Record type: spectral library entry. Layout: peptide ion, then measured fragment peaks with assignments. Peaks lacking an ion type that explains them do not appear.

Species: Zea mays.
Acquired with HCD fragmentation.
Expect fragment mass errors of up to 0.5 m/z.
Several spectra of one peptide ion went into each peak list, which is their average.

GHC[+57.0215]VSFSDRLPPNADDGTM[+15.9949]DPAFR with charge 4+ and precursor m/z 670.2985
178.09;8 = b3²⁺ or b2-NH3
195.10;32 = b2
393.29;6 = y3
473.31;7 = y4-NH3
490.35;100 = y4
491.39;18 = y4 M+1
580.49;26 = b10²⁺
605.40;13 = y5
688.47;7 = b6
734.61;14 = b13²⁺
752.48;17 = y6
770.14;8 = b14²⁺
827.65;11 = b15²⁺
853.55;4 = y7
1159.61;8 = b10
Posterior probability: 99%